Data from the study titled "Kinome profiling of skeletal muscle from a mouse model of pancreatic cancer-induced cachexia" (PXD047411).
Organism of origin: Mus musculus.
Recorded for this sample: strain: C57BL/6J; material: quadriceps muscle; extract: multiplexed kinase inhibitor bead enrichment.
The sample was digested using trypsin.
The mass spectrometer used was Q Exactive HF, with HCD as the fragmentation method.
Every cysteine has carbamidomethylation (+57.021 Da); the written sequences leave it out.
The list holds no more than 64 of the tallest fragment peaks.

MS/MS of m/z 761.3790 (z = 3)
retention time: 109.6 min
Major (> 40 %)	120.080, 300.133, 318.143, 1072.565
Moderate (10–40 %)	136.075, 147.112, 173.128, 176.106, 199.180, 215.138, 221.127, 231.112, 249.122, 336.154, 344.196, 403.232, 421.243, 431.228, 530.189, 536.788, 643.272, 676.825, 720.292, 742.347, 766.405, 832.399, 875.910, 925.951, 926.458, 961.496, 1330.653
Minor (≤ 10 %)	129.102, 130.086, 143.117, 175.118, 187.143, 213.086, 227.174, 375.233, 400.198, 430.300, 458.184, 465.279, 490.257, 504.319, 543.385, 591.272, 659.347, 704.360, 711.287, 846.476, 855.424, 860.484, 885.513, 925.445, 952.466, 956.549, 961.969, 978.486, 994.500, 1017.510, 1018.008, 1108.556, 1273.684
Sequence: FTLAVSPVDPPGTPDYIDVTR and a sodium ion in place of a proton (+21.982 Da), position not fixed by the fragments [fairly confident, 90%]
Measured neutral mass: 2281.115 Da
Ions assigned: 120.080 immonium F | 136.075 immonium Y | 175.118 y1 | 221.127 a2 | 231.112 b2-H2O | 249.122 b2 | 344.196 b3-H2O | 375.233 y3 | 490.257 y4 | 766.405 y6 | 832.399 y15^2 | 875.910 y16^2 | 925.445 y17^2 | 925.951 y17^2 13C | 926.458 y17^2 13C2 | 952.466 b9 | 978.486 y8 | 1017.510 y19^2 | 1018.008 y19^2 13C | 1330.653 y12